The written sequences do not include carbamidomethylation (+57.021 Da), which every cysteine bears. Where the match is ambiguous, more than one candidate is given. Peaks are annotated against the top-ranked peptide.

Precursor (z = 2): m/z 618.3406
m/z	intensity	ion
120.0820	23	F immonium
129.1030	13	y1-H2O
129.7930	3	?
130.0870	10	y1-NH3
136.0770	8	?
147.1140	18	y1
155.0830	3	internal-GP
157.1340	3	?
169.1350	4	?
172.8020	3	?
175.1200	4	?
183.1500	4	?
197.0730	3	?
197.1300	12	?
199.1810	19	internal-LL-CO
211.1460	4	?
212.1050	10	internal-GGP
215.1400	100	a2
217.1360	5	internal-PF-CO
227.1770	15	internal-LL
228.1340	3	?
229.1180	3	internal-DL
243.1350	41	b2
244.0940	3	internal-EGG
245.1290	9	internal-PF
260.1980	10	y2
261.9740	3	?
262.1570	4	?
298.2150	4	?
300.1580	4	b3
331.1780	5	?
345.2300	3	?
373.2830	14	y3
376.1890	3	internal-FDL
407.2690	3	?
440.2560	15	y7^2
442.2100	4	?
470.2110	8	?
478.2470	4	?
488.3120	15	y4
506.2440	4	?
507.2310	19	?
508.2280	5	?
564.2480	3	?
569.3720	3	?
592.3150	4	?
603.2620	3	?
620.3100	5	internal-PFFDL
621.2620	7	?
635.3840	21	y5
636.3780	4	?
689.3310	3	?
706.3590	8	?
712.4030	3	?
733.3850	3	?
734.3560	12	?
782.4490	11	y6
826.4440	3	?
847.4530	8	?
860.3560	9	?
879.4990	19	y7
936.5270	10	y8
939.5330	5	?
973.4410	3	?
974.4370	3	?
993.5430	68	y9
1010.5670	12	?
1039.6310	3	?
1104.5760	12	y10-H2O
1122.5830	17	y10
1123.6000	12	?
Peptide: LEGGPFFDLLK
Confidence in the match: almost certain
Competing matches: n/a
Mods: none | Elemental formula: C60H90N12O16 | Calculated mass: 1234.6598 Da | Precursor mass error: +5.6 ppm | Matched intensity: 69% | Backbone bonds with an ion: 10 of 10 | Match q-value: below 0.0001

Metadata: Sampled organism(s): Arabidopsis thaliana. Enzymatic digestion was performed using trypsin. Source instrument: Q Exactive.